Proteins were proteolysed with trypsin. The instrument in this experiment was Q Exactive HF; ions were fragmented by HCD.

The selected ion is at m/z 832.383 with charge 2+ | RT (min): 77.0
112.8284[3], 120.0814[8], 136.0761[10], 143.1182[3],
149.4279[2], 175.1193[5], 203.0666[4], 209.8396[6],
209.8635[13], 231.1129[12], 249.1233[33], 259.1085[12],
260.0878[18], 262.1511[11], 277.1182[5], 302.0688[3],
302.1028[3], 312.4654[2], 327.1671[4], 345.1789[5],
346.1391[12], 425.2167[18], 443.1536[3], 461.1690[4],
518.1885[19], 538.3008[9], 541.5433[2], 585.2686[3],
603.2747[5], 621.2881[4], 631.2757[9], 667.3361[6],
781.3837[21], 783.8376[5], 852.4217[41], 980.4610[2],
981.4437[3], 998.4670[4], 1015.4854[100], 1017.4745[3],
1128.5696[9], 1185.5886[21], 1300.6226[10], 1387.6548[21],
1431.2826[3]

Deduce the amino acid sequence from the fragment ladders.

Charge 2+ and m/z 832.383 put the neutral mass of the precursor at 1662.751 Da.

Starting from water plus a proton (19.018), the y series reads from the C-terminus:
y1 175.1193: +156.1015 = R
y2 262.1511: +87.0318 = S
y3 425.2167: +163.0656 = Y
y4 538.3008: +113.0841 = L/I
y5 667.3361: +129.0353 = E
y6 781.3837: +114.0476 = N
y7 852.4217: +71.0380 = A
y8 1015.4854: +163.0637 = Y
y9 1128.5696: +113.0842 = L/I
y10 1185.5886: +57.0190 = G
y11 1300.6226: +115.0340 = D
y12 1387.6548: +87.0322 = S
What is left from the last y ion to MH+: 276.10 = possibly E + F (order not shown)

That gives (276.10 Da)SDGLYANELYSR; these steps do not settle the rest. I and L are not distinguished.

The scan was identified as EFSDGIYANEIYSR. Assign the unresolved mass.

EF accounts for the 276.10 gap (calc. 276.111).
Its calculated mass is 1662.753 Da, and the precursor gives 1662.751.

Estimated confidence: very high, 99%
Peak identities:
- y1, 175.12
- y2, 262.15
- y3, 425.22
- y4, 538.30
- y5, 667.34
- y6, 781.38
- y7, 852.42
- y8, 1015.49
- y9, 1128.57
- y10, 1185.59
- y11, 1300.62
- y12, 1387.65
- b2, 277.12
- y8-NH3, 998.47
- b2-H2O, 259.11
- b3-H2O, 346.14
- b4-H2O, 461.17
- b5-H2O, 518.19
- b6-H2O, 631.28
- a2, 249.12
- int. SD, 203.07
- int. SDG, 260.09
- immonium F, 120.08
- immonium Y, 136.08